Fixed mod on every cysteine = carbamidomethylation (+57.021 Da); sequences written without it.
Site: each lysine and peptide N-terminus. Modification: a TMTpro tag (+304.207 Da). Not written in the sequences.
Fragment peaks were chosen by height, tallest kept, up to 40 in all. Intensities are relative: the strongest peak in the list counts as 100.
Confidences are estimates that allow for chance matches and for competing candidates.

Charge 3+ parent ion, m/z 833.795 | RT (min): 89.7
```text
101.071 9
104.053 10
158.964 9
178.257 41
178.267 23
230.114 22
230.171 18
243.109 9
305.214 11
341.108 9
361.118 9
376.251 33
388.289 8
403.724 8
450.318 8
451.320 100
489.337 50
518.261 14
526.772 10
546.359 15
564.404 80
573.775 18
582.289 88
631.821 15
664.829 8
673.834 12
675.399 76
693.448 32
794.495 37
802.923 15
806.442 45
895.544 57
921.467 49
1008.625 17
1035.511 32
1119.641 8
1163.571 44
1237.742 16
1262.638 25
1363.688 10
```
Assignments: {"451.32": "y1 +K", "564.40": "y2 +L", "693.45": "y3 +E", "794.50": "y4 +T", "895.54": "y5 +T", "1008.63": "y6 +L", "1237.74": "y8 +TQ", "376.25": "b1 +A", "489.34": "b2 +I", "546.36": "b3 +G", "675.40": "b4 +E", "806.44": "b5 +M", "921.47": "b6 +D", "1035.51": "b7 +N", "1163.57": "b8 +Q", "1262.64": "b9 +V", "1363.69": "b10 +T", "230.11": "int TQ", "243.11": "int NQ", "361.12": "int MDN", "101.07": "imm. Q", "104.05": "imm. M", "305.21": "cleaved tag"}
ID: AIGEMDNQVTQLTTELK (confidence 99%)
Modified residues: only the fixed ones | Calculated mass: 2498.3547 Da | Bonds covered: 16 of 16 | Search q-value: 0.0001 | Taxon: Mus musculus

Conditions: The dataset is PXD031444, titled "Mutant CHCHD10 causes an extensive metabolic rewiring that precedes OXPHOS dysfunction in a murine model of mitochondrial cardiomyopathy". organism=Mus musculus. Digestion of the proteins employed trypsin. Fragmentation was carried out by HCD, with Orbitrap Fusion Lumos as the instrument.